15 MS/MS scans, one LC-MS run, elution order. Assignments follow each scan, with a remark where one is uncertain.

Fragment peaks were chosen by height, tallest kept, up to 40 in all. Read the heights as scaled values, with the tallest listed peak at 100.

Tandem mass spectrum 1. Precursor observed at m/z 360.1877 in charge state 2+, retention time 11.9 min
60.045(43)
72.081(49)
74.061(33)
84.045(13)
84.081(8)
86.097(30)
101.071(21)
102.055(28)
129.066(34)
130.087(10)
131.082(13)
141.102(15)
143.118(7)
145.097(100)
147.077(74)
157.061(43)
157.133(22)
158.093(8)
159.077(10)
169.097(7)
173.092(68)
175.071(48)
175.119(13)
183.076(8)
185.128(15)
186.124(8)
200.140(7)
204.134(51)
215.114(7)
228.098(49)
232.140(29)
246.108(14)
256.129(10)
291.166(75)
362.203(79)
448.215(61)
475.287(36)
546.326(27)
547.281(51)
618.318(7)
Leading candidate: TAVSEGR, almost certain, 99%
Annotation:
60.045(43) = imm. S
72.081(49) = imm. V
74.061(33) = a1
84.045(13) = imm. E-H2O
84.081(8) = ?
86.097(30) = ?
101.071(21) = ?
102.055(28) = imm. E
129.066(34) = ?
130.087(10) = ?
131.082(13) = ?
141.102(15) = ?
143.118(7) = ?
145.097(100) = a2
147.077(74) = ?
157.061(43) = ?
157.133(22) = ?
158.093(8) = y1-NH3
159.077(10) = ?
169.097(7) = ?
173.092(68) = b2
175.071(48) = ?
175.119(13) = y1
183.076(8) = ?
185.128(15) = ?
186.124(8) = ?
200.140(7) = ?
204.134(51) = ?
215.114(7) = y2-NH3
228.098(49) = ?
232.140(29) = y2
246.108(14) = ?
256.129(10) = ?
291.166(75) = ?
362.203(79) = ?
448.215(61) = y4
475.287(36) = ?
546.326(27) = ?
547.281(51) = y5
618.318(7) = y6

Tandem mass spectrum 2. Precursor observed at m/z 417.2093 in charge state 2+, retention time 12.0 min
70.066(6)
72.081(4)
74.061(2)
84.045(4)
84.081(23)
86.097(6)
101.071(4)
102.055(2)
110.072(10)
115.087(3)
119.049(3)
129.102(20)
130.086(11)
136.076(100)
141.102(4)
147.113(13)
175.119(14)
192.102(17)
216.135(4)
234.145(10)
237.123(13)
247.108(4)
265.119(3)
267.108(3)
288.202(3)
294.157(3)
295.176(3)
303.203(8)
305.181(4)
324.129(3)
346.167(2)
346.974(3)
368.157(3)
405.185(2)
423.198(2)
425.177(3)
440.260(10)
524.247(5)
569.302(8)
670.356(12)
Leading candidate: YTEHGVK, almost certain, 99%
Annotation:
70.066(6) = ?
72.081(4) = imm. V
74.061(2) = imm. T
84.045(4) = imm. E-H2O
84.081(23) = imm. K-NH3
86.097(6) = ?
101.071(4) = ?
102.055(2) = imm. E
110.072(10) = imm. H
115.087(3) = ?
119.049(3) = ?
129.102(20) = y1-H2O
130.086(11) = y1-NH3
136.076(100) = imm. Y
141.102(4) = ?
147.113(13) = y1
175.119(14) = ?
192.102(17) = ?
216.135(4) = ?
234.145(10) = ?
237.123(13) = a2
247.108(4) = b2-H2O
265.119(3) = b2
267.108(3) = int EH
288.202(3) = ?
294.157(3) = int HGV
295.176(3) = ?
303.203(8) = y3
305.181(4) = ?
324.129(3) = int EHG
346.167(2) = ?
346.974(3) = ?
368.157(3) = int TEH
405.185(2) = ?
423.198(2) = int EHGV
425.177(3) = int TEHG
440.260(10) = y4
524.247(5) = ?
569.302(8) = y5
670.356(12) = y6

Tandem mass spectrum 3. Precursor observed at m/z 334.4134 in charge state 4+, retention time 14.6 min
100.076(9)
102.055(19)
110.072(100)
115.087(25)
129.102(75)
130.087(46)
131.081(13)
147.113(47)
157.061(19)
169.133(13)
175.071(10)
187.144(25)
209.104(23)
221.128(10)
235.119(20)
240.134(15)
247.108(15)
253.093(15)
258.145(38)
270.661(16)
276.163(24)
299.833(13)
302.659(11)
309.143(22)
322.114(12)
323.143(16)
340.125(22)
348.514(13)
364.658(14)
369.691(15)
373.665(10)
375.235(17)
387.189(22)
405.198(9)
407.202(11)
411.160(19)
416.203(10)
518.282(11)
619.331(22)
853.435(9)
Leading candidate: ASDHAPHTLEEK, almost certain, 99%
Annotation:
100.076(9) = ?
102.055(19) = imm. E
110.072(100) = imm. H
115.087(25) = ?
129.102(75) = y1-H2O
130.087(46) = y1-NH3
131.081(13) = a2
147.113(47) = y1
157.061(19) = ?
169.133(13) = ?
175.071(10) = ?
187.144(25) = ?
209.104(23) = int HA
221.128(10) = ?
235.119(20) = int PH
240.134(15) = ?
247.108(15) = ?
253.093(15) = int DH
258.145(38) = y2-H2O
270.661(16) = ?
276.163(24) = ?
299.833(13) = ?
302.659(11) = ?
309.143(22) = ?
322.114(12) = int SDH-H2O
323.143(16) = ?
340.125(22) = int SDH
348.514(13) = ?
364.658(14) = ?
369.691(15) = y6-H2O^2+
373.665(10) = ?
375.235(17) = ?
387.189(22) = y3-H2O
405.198(9) = y3
407.202(11) = int APHT
411.160(19) = b4
416.203(10) = ?
518.282(11) = y4
619.331(22) = y5
853.435(9) = y7

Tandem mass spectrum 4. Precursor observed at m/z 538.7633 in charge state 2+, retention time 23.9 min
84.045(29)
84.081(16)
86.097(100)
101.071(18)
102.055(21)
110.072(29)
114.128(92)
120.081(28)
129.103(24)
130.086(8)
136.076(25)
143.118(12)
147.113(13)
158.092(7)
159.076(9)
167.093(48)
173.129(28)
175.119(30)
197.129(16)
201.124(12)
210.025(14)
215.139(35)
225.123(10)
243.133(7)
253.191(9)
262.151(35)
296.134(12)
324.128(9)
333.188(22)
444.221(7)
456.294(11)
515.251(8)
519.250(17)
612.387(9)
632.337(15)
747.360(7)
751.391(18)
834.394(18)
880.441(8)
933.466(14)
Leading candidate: ELSDLE(cam)SAR, more likely than not, 75%
Annotation:
84.045(29) = imm. E-H2O
84.081(16) = ?
86.097(100) = imm. L/I
101.071(18) = ?
102.055(21) = a1
110.072(29) = ?
114.128(92) = ?
120.081(28) = ?
129.103(24) = ?
130.086(8) = ?
136.076(25) = ?
143.118(12) = ?
147.113(13) = ?
158.092(7) = y1-NH3
159.076(9) = ?
167.093(48) = ?
173.129(28) = ?
175.119(30) = y1
197.129(16) = ?
201.124(12) = ?
210.025(14) = ?
215.139(35) = a2
225.123(10) = b2-H2O
243.133(7) = b2
253.191(9) = ?
262.151(35) = ?
296.134(12) = ?
324.128(9) = ?
333.188(22) = y3
444.221(7) = ?
456.294(11) = ?
515.251(8) = ?
519.250(17) = y4
612.387(9) = ?
632.337(15) = y5
747.360(7) = y6
751.391(18) = ?
834.394(18) = y7
880.441(8) = ?
933.466(14) = ?

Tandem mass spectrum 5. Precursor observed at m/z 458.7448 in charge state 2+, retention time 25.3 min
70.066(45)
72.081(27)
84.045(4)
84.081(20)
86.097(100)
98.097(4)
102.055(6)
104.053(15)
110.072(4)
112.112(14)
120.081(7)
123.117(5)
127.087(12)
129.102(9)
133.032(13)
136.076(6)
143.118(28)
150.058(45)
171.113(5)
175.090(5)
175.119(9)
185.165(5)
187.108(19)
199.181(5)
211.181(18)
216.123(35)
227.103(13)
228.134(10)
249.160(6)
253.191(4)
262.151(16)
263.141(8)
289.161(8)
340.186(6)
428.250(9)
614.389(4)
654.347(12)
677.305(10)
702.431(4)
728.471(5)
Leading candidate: KVAEPELM, about even, 50%
Annotation:
70.066(45) = imm. P
72.081(27) = imm. V
84.045(4) = imm. E-H2O
84.081(20) = imm. K-NH3
86.097(100) = imm. L/I
98.097(4) = ?
102.055(6) = imm. E
104.053(15) = imm. M
110.072(4) = ?
112.112(14) = ?
120.081(7) = ?
123.117(5) = ?
127.087(12) = ?
129.102(9) = ?
133.032(13) = ?
136.076(6) = ?
143.118(28) = int VA-CO
150.058(45) = y1
171.113(5) = int VA
175.090(5) = ?
175.119(9) = ?
185.165(5) = ?
187.108(19) = ?
199.181(5) = ?
211.181(18) = ?
216.123(35) = ?
227.103(13) = int EP
228.134(10) = ?
249.160(6) = ?
253.191(4) = ?
262.151(16) = ?
263.141(8) = y2
289.161(8) = ?
340.186(6) = int PEL
428.250(9) = b4
614.389(4) = ?
654.347(12) = b6
677.305(10) = ?
702.431(4) = ?
728.471(5) = ?

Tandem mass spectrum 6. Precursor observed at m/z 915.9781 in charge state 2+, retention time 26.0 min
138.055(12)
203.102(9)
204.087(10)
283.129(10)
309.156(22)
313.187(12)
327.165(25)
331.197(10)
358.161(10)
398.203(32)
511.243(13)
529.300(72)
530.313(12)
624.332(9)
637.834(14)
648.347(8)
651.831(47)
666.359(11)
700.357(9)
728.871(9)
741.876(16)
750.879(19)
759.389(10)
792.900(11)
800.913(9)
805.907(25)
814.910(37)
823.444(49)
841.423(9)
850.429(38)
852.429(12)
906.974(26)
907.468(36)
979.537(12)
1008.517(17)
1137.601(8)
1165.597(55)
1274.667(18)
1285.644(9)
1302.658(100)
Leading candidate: RPVINAGDGVGEHPTQAL, highly likely, 90%
Annotation:
138.055(12) = ?
203.102(9) = ?
204.087(10) = ?
283.129(10) = ?
309.156(22) = int PTQ-H2O
313.187(12) = y3-H2O
327.165(25) = int PTQ
331.197(10) = y3
358.161(10) = ?
398.203(32) = int PTQA
511.243(13) = ?
529.300(72) = y5
530.313(12) = ?
624.332(9) = ?
637.834(14) = ?
648.347(8) = y6-H2O
651.831(47) = b13^2+
666.359(11) = y6
700.357(9) = b14^2+
728.871(9) = ?
741.876(16) = b15-H2O^2+
750.879(19) = b15^2+
759.389(10) = ?
792.900(11) = ?
800.913(9) = ?
805.907(25) = b16-H2O^2+
814.910(37) = b16^2+
823.444(49) = b8
841.423(9) = b17-H2O^2+
850.429(38) = b17^2+
852.429(12) = y8
906.974(26) = precursor-H2O^2+
907.468(36) = precursor-NH3^2+
979.537(12) = b10
1008.517(17) = y10
1137.601(8) = a12
1165.597(55) = b12
1274.667(18) = a13
1285.644(9) = b13-NH3
1302.658(100) = b13

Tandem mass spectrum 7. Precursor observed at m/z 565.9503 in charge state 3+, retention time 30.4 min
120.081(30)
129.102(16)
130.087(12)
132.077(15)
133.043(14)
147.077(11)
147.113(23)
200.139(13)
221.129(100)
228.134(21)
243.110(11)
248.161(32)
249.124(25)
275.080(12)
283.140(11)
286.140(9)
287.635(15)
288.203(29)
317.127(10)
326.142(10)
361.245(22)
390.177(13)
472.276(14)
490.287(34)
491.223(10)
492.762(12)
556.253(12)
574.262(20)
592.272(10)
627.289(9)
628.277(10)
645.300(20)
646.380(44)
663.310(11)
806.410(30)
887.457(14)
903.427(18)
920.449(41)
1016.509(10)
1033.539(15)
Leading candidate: TFGGQTALNC(cam)GVELTK, almost certain, 99%
Annotation:
120.081(30) = imm. F
129.102(16) = y1-H2O
130.087(12) = y1-NH3
132.077(15) = ?
133.043(14) = imm. C(cam)
147.077(11) = ?
147.113(23) = y1
200.139(13) = int LN-CO
221.129(100) = a2
228.134(21) = int LN
243.110(11) = int GGQ
248.161(32) = y2
249.124(25) = b2
275.080(12) = int NC(cam)
283.140(11) = ?
286.140(9) = int GVE
287.635(15) = ?
288.203(29) = ?
317.127(10) = int C(cam)GV
326.142(10) = ?
361.245(22) = y3
390.177(13) = int FGGQ
472.276(14) = y4-H2O
490.287(34) = y4
491.223(10) = b5
492.762(12) = ?
556.253(12) = ?
574.262(20) = b6-H2O
592.272(10) = b6
627.289(9) = ?
628.277(10) = ?
645.300(20) = b7-H2O
646.380(44) = y6
663.310(11) = b7
806.410(30) = y7
887.457(14) = ?
903.427(18) = y8-NH3
920.449(41) = y8
1016.509(10) = y9-NH3
1033.539(15) = y9

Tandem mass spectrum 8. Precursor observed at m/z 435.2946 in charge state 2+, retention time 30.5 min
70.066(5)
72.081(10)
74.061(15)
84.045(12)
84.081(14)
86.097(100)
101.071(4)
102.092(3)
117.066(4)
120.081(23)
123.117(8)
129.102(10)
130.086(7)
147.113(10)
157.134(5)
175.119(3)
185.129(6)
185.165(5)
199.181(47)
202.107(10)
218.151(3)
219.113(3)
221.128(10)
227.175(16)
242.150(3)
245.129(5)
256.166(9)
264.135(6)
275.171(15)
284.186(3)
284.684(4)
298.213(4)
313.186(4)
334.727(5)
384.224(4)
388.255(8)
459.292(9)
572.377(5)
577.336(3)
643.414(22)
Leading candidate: LLALAIGAK, almost certain, 99%
Annotation:
70.066(5) = ?
72.081(10) = ?
74.061(15) = ?
84.045(12) = ?
84.081(14) = imm. K-NH3
86.097(100) = imm. L/I
101.071(4) = ?
102.092(3) = ?
117.066(4) = ?
120.081(23) = ?
123.117(8) = ?
129.102(10) = y1-H2O
130.086(7) = y1-NH3
147.113(10) = y1
157.134(5) = int LA-CO
175.119(3) = ?
185.129(6) = int LA
185.165(5) = ?
199.181(47) = a2
202.107(10) = ?
218.151(3) = y2
219.113(3) = ?
221.128(10) = ?
227.175(16) = b2
242.150(3) = int AIG
245.129(5) = ?
256.166(9) = int ALA
264.135(6) = ?
275.171(15) = y3
284.186(3) = ?
284.684(4) = ?
298.213(4) = b3
313.186(4) = int AIGA
334.727(5) = ?
384.224(4) = ?
388.255(8) = y4
459.292(9) = y5
572.377(5) = y6
577.336(3) = ?
643.414(22) = y7

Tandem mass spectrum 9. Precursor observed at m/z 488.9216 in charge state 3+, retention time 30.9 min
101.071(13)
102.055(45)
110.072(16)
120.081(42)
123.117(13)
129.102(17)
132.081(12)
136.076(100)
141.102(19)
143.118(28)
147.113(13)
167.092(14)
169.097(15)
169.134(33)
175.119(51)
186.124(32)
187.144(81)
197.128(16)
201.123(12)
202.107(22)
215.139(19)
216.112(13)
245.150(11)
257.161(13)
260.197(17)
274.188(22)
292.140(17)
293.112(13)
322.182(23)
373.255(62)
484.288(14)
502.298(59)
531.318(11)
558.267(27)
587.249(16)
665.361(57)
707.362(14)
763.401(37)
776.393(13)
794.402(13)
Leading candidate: (cam)-GWKEIEYEVVR, more likely than not, 65%; GWK(cam)EIEYEVVR, less likely, 10%
The doubt is over which residue is modified.
Annotation under the best match:
101.071(13) = ?
102.055(45) = imm. E
110.072(16) = ?
120.081(42) = ?
123.117(13) = ?
129.102(17) = ?
132.081(12) = ?
136.076(100) = imm. Y
141.102(19) = ?
143.118(28) = ?
147.113(13) = ?
167.092(14) = ?
169.097(15) = ?
169.134(33) = ?
175.119(51) = y1
186.124(32) = ?
187.144(81) = ?
197.128(16) = ?
201.123(12) = ?
202.107(22) = ?
215.139(19) = ?
216.112(13) = ?
245.150(11) = ?
257.161(13) = y2-NH3
260.197(17) = ?
274.188(22) = y2
292.140(17) = ?
293.112(13) = int EY
322.182(23) = ?
373.255(62) = y3
484.288(14) = y4-H2O
502.298(59) = y4
531.318(11) = ?
558.267(27) = b4
587.249(16) = ?
665.361(57) = y5
707.362(14) = ?
763.401(37) = ?
776.393(13) = y6-H2O
794.402(13) = y6

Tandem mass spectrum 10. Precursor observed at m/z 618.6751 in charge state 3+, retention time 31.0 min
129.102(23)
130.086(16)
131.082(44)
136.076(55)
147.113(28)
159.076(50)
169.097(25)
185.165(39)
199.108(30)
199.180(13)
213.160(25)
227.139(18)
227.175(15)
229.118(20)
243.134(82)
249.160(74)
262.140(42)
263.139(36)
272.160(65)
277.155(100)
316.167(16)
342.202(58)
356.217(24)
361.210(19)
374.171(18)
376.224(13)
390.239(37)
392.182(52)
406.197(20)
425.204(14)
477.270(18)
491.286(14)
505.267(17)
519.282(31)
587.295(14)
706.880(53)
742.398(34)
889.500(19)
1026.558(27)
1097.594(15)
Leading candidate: SALVAPAFAHTSQVLVDK, almost certain, 99%
Annotation:
129.102(23) = y1-H2O
130.086(16) = y1-NH3
131.082(44) = a2
136.076(55) = ?
147.113(28) = y1
159.076(50) = b2
169.097(25) = ?
185.165(39) = ?
199.108(30) = ?
199.180(13) = ?
213.160(25) = ?
227.139(18) = ?
227.175(15) = ?
229.118(20) = ?
243.134(82) = ?
249.160(74) = ?
262.140(42) = y2
263.139(36) = ?
272.160(65) = b3
277.155(100) = ?
316.167(16) = int PAF
342.202(58) = ?
356.217(24) = ?
361.210(19) = y3
374.171(18) = ?
376.224(13) = ?
390.239(37) = ?
392.182(52) = ?
406.197(20) = ?
425.204(14) = ?
477.270(18) = ?
491.286(14) = ?
505.267(17) = y9-NH3^2+
519.282(31) = ?
587.295(14) = ?
706.880(53) = y13^2+
742.398(34) = y14^2+
889.500(19) = y8
1026.558(27) = y9
1097.594(15) = y10

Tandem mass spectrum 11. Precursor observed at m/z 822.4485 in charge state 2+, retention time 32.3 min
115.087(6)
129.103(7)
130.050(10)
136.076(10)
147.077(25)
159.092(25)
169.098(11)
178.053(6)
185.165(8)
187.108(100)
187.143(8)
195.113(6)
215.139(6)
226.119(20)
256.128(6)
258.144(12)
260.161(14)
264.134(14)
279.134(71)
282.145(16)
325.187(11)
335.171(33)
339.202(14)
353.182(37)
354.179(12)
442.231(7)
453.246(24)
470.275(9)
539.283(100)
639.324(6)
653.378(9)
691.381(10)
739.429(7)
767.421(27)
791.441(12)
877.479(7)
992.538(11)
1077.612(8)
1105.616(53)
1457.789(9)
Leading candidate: KWPQGAVPQLPPSAPA, highly likely, 90%
Annotation:
115.087(6) = ?
129.103(7) = ?
130.050(10) = ?
136.076(10) = ?
147.077(25) = ?
159.092(25) = imm. W
169.098(11) = y2-H2O
178.053(6) = ?
185.165(8) = ?
187.108(100) = y2
187.143(8) = ?
195.113(6) = int PP
215.139(6) = ?
226.119(20) = int PQ
256.128(6) = int PSA
258.144(12) = y3
260.161(14) = ?
264.134(14) = int PPS-H2O
279.134(71) = ?
282.145(16) = int PPS
325.187(11) = int VPQ
335.171(33) = ?
339.202(14) = int PQL
353.182(37) = int PPSA
354.179(12) = int PQGA
442.231(7) = y5
453.246(24) = int PQGAV
470.275(9) = ?
539.283(100) = y6
639.324(6) = ?
653.378(9) = ?
691.381(10) = ?
739.429(7) = a7
767.421(27) = b7
791.441(12) = ?
877.479(7) = y9
992.538(11) = b9
1077.612(8) = ?
1105.616(53) = b10
1457.789(9) = b14

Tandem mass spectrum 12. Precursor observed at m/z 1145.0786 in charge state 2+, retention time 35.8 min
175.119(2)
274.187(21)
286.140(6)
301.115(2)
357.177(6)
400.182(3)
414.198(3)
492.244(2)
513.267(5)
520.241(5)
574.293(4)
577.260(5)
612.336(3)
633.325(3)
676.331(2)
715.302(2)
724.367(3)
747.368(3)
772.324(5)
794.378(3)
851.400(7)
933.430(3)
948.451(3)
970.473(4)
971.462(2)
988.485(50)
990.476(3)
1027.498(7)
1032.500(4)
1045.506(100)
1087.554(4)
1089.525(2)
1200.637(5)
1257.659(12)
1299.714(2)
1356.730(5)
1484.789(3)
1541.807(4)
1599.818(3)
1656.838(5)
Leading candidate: GEVAYIDGQVLVPPGYGQD(cam)VR, more likely than not, 65%
Annotation:
175.119(2) = y1
274.187(21) = y2
286.140(6) = b3
301.115(2) = int QD(cam)
357.177(6) = b4
400.182(3) = int QD(cam)V
414.198(3) = int IDGQ
492.244(2) = a5
513.267(5) = ?
520.241(5) = b5
574.293(4) = y4
577.260(5) = ?
612.336(3) = ?
633.325(3) = b6
676.331(2) = ?
715.302(2) = ?
724.367(3) = ?
747.368(3) = ?
772.324(5) = ?
794.378(3) = y6
851.400(7) = y7
933.430(3) = b9
948.451(3) = y8
970.473(4) = ?
971.462(2) = ?
988.485(50) = ?
990.476(3) = ?
1027.498(7) = y9-H2O
1032.500(4) = b10
1045.506(100) = y9
1087.554(4) = ?
1089.525(2) = ?
1200.637(5) = ?
1257.659(12) = y11
1299.714(2) = ?
1356.730(5) = y12
1484.789(3) = y13
1541.807(4) = y14
1599.818(3) = ?
1656.838(5) = y15

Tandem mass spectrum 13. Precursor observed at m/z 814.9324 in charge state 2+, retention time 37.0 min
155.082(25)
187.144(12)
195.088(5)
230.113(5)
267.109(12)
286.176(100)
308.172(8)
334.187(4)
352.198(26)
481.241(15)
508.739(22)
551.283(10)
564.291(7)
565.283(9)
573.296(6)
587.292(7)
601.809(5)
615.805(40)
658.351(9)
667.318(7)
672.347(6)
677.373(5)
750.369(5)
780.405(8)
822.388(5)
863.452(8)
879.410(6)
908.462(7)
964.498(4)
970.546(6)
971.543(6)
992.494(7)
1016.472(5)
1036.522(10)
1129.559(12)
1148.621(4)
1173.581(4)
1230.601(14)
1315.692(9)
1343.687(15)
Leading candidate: TLHEWLQQHGIPGL, almost certain, 99%
Annotation:
155.082(25) = int PG
187.144(12) = a2
195.088(5) = int HG
230.113(5) = ?
267.109(12) = int HE
286.176(100) = y3
308.172(8) = int HGI
334.187(4) = b3-H2O
352.198(26) = b3
481.241(15) = b4
508.739(22) = ?
551.283(10) = ?
564.291(7) = ?
565.283(9) = ?
573.296(6) = ?
587.292(7) = b9^2+
601.809(5) = ?
615.805(40) = b10^2+
658.351(9) = ?
667.318(7) = b5
672.347(6) = b11^2+
677.373(5) = ?
750.369(5) = ?
780.405(8) = b6
822.388(5) = ?
863.452(8) = ?
879.410(6) = ?
908.462(7) = b7
964.498(4) = ?
970.546(6) = ?
971.543(6) = ?
992.494(7) = ?
1016.472(5) = ?
1036.522(10) = b8
1129.559(12) = ?
1148.621(4) = y10
1173.581(4) = b9
1230.601(14) = b10
1315.692(9) = a11
1343.687(15) = b11

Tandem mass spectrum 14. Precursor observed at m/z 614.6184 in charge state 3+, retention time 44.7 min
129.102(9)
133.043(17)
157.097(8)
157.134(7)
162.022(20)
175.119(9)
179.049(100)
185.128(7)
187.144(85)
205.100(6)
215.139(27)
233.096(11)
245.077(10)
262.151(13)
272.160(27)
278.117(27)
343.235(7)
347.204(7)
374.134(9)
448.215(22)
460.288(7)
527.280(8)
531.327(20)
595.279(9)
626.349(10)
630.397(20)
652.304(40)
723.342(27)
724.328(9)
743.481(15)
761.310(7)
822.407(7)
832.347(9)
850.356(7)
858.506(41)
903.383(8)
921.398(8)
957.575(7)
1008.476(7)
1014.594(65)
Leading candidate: EDFASGTAAALAGGITMVC(cam), highly likely, 90%
Annotation:
129.102(9) = ?
133.043(17) = imm. C(cam)
157.097(8) = ?
157.134(7) = ?
162.022(20) = ?
175.119(9) = ?
179.049(100) = y1
185.128(7) = ?
187.144(85) = ?
205.100(6) = ?
215.139(27) = ?
233.096(11) = ?
245.077(10) = b2
262.151(13) = ?
272.160(27) = int GIT
278.117(27) = y2
343.235(7) = ?
347.204(7) = ?
374.134(9) = b3-H2O
448.215(22) = ?
460.288(7) = ?
527.280(8) = ?
531.327(20) = ?
595.279(9) = ?
626.349(10) = ?
630.397(20) = ?
652.304(40) = ?
723.342(27) = ?
724.328(9) = ?
743.481(15) = ?
761.310(7) = b8-H2O
822.407(7) = ?
832.347(9) = b9-H2O
850.356(7) = b9
858.506(41) = ?
903.383(8) = b10-H2O
921.398(8) = b10
957.575(7) = ?
1008.476(7) = ?
1014.594(65) = ?

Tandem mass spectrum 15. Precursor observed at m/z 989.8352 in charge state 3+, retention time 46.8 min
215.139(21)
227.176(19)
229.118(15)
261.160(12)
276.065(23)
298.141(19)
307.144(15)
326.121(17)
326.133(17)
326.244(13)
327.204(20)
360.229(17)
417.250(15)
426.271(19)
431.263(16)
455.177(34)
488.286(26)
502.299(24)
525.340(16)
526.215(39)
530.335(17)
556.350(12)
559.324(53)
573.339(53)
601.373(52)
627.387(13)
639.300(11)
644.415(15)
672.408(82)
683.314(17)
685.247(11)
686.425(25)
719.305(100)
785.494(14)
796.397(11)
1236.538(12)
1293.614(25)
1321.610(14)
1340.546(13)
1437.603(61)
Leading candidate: ILVLTYPLIGNYGIPPDEMDEFGLC(cam)K, about even, 60%
Annotation:
215.139(21) = ?
227.176(19) = b2
229.118(15) = ?
261.160(12) = ?
276.065(23) = ?
298.141(19) = ?
307.144(15) = y2
326.121(17) = ?
326.133(17) = ?
326.244(13) = b3
327.204(20) = ?
360.229(17) = ?
417.250(15) = ?
426.271(19) = ?
431.263(16) = ?
455.177(34) = ?
488.286(26) = ?
502.299(24) = ?
525.340(16) = ?
526.215(39) = ?
530.335(17) = ?
556.350(12) = ?
559.324(53) = ?
573.339(53) = ?
601.373(52) = ?
627.387(13) = ?
639.300(11) = ?
644.415(15) = ?
672.408(82) = ?
683.314(17) = ?
685.247(11) = int PPDEMD
686.425(25) = ?
719.305(100) = y12^2+
785.494(14) = ?
796.397(11) = ?
1236.538(12) = ?
1293.614(25) = ?
1321.610(14) = ?
1340.546(13) = y11
1437.603(61) = y12

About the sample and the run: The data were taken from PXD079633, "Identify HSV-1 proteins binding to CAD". Sampled organism(s): Homo sapiens. Recorded for this sample: strain: HEK293T; material: cell lysate; genotype: overexpression of Flag-tagged CAD; treatment: HSV-1 infection. The digestion used trypsin. Which instrument and fragmentation? Q Exactive and HCD.